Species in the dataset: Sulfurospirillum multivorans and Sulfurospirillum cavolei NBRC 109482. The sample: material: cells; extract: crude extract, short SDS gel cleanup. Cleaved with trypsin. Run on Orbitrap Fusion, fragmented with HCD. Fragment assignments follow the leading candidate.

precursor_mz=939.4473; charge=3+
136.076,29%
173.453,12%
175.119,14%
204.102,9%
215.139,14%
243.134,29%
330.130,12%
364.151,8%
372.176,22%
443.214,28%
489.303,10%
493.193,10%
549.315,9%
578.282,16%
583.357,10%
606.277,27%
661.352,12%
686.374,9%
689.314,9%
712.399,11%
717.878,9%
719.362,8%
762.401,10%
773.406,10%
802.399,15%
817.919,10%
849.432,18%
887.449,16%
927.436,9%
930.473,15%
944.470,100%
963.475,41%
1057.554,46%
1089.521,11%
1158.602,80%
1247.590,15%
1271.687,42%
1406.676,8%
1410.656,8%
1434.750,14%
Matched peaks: 489.303 = y4; 661.352 = y6 +GD; 762.401 = y7 +T; 849.432 = y8 +S; 963.475 = y9 +N; 1406.676 = y13; 583.357 = b5; 712.399 = b6 +E; 1089.521 = b9 +FDD; 1247.590 = b11 +TG; 1410.656 = b12 +Y; 927.436 = b16 2+; 136.076 = Imm-Y
Best hit: IREAIEFDDTGYSENINSTGDTQLK
ID confidence: 90%
Mods: none; Molecular formula: C119H186N32O47; Calculated monoisotopic mass: 2815.3148 Da; Backbone bonds with an ion: 10 of 24; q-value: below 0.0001; Protein: Fructose-1,6-bisphosphatase class 1 (fbp, A0AA86AME0); Taxon: Sulfurospirillum multivorans; Observed mass: 2815.320 Da; Order not fixed by the main ion series: I1-I5, F7-D9, T10-G11, S13-I16, G20-D21, T22-K25
Further peaks fit a co-eluting peptide: IEEAYLTIGNSHNFIR/2 at m/z 938.98, with 175.119 = y1; 243.134 = b2; 372.176 = b3; 443.214 = b4; 549.315 = y4; 606.277 = b5; 686.374 = y5; 719.362 = b6; 773.406 = y6; 887.449 = y7; 944.470 = y8; 1057.554 = y9; 1158.602 = y10; 1271.687 = y11; 1434.750 = y12